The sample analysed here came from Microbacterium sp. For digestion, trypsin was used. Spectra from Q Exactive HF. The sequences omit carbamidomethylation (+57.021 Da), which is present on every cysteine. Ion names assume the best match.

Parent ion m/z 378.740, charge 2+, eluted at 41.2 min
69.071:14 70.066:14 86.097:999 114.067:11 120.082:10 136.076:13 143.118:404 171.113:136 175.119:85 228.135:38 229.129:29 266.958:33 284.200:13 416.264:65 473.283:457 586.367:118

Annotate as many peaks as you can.
175.119 -> y1, 416.264 -> y4, 473.283 -> y5, 586.367 -> y6, 171.113 -> b2, 284.200 -> b3, 229.129 -> y2-17, 143.118 -> a2, 228.135 -> int. IGG, 86.097 -> immonium L/I

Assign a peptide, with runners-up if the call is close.
* GLIGGLAR: 90%
* VALGAVAR: 5%

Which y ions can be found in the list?
y1, y4, y5 and y6.

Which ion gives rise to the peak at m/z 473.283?
The annotation at m/z 473.283 is y5, which stands for the last 5 residues (GGLAR), charge 1+.